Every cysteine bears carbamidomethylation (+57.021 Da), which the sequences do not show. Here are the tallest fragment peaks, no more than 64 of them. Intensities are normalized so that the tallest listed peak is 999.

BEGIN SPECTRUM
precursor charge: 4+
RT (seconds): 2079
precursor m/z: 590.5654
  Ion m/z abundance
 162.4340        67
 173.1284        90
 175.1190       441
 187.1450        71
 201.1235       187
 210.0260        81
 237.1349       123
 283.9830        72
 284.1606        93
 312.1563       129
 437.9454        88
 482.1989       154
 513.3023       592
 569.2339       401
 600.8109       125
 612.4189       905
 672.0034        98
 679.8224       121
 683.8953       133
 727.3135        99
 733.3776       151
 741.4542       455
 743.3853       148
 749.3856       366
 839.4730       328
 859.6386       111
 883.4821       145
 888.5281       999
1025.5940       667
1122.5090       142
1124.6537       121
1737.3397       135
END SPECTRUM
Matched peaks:
173.1284: a(2)
175.1190: y(1)
201.1235: b(2)
237.1349: VH internal
284.1606: SPV internal
312.1563: b(3)-NH3
482.1989: SQEH internal
513.3023: y(8) 2+
612.4189: y(5)
683.8953: y(11) 2+
741.4542: y(6)
749.3856: y(19) 3+
839.4730: y(14) 2+
888.5281: y(7)
1025.5940: y(8)
1124.6537: y(9)
Peptide call: ISQEHSPVDLEVHFEPLVKR
Probability correct: 99%
PTMs: none; Theoretical neutral mass: 2358.2332 Da; Precursor error: -0.3 ppm; Matched intensity: 74%; Bond coverage: 10 of 19; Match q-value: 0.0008; Measured neutral mass: 2358.232 Da; Order not shown by the fragments: Q3-S6, P7-D9, L10-E11, P16-K19

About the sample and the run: This sample is of Salmo salar origin. Sample details: material: skin mucus; time: 7 weeks of feeding. Digestion protease: trypsin. Fragment spectra were generated by HCD and measured on Q Exactive.